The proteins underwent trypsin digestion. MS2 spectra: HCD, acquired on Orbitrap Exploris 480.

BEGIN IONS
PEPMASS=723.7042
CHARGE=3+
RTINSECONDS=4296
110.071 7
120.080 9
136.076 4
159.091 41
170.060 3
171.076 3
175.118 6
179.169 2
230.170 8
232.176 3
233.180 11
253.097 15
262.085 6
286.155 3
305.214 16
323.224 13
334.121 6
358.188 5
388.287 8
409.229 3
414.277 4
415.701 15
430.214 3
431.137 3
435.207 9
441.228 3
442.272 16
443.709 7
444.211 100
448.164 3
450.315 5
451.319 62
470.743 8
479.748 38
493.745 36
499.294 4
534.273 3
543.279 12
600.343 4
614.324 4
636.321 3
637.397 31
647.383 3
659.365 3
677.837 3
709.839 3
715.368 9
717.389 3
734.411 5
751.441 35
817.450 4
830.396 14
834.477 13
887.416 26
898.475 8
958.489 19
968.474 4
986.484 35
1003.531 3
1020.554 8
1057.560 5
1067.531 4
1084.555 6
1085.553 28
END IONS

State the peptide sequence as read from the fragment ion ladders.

The uncharged mass of the precursor at m/z 723.7042 (3+) is 2168.091 Da.

The y series goes from the C-terminus, and its starting value is water plus a proton (19.018):
y1 451.319: +432.301 = K(+304.21)
y2 637.397: +186.078 = W
y3 751.441: +114.044 = N
y4 898.475: +147.034 = M(+15.99)
y5 1084.555: +186.080 = W
MH+ exceeds the last y ion by 1084.54, corresponding to residues left unassigned

The b series goes from the N-terminus, and its starting value is a proton (1.007):
b1 442.272: +441.265 = H with the terminal +304.21
b2 499.294: +57.022 = G
b3 600.343: +101.049 = T
b4 715.368: +115.025 = D
b5 830.396: +115.028 = D
b6 887.416: +57.020 = G
b7 986.484: +99.068 = V
b8 1085.553: +99.069 = V

The matched peptide reads (tmtpro)-HGTDDGVVWM(ox)NWK(tmtpro) and has a calculated mass of 2168.097 Da.

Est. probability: 99%
What each peak is:
451.32: y1
637.40: y2
751.44: y3
898.48: y4
1084.56: y5
442.27: b1
499.29: b2
600.34: b3
715.37: b4
358.19: b4^2+
830.40: b5
415.70: b5^2+
887.42: b6
444.21: b6^2+
986.48: b7
493.75: b7^2+
1085.55: b8
543.28: b8^2+
636.32: b9^2+
709.84: b10^2+
734.41: y3-NH3
834.48: y4-CH4SO
441.23: y4-NH3^2+
1020.55: y5-CH4SO
435.21: b6-H2O^2+
968.47: b7-H2O
534.27: b8-H2O^2+
414.28: a1
958.49: a7
1057.56: a8
262.09: int M(ox)N
286.16: int VW
334.12: int WM(ox)
448.16: int WM(ox)N
110.07: imm. H
159.09: imm. W
305.21: whole tag